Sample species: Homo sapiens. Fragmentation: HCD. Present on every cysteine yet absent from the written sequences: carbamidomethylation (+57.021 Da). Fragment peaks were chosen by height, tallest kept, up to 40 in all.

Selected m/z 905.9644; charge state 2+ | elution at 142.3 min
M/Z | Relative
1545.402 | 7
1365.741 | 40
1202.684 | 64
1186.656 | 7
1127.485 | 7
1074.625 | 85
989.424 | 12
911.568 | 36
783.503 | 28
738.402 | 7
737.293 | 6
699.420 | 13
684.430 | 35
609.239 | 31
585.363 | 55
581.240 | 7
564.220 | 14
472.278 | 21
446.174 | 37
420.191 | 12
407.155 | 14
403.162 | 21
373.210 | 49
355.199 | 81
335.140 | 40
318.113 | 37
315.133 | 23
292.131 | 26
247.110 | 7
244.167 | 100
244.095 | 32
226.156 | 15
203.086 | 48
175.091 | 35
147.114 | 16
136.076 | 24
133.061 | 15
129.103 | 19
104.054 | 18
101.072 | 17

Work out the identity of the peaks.
244.17 is y2, 1074.63 is y9, 355.20 is y3-H2O, 1202.68 is y10, 585.36 is y5, 373.21 is y3, 203.09 is b2, 1365.74 is y11, 318.11 is b3, 446.17 is b4, 911.57 is y8, 684.43 is y6, 175.09 is a2, 244.10 is internal-DQ, 609.24 is b5, 783.50 is y7, 292.13 is internal-QY, 136.08 is immonium Y, 315.13 is internal-ADQ, 472.28 is y4, 129.10 is y1-H2O, 104.05 is immonium M, 101.07 is immonium Q, 147.11 is y1, 226.16 is y2-H2O, 407.16 is internal-DQY, 420.19 is internal-QYQ, 581.24 is a5, 1127.49 is b9, 738.40 is y12-H2O²⁺, 737.29 is b6

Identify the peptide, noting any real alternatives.
* MADQYQYQVVLVEPK, confident, 99%

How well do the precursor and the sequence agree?
Calculation gives m/z 905.9558, hence an error of +9.5 ppm.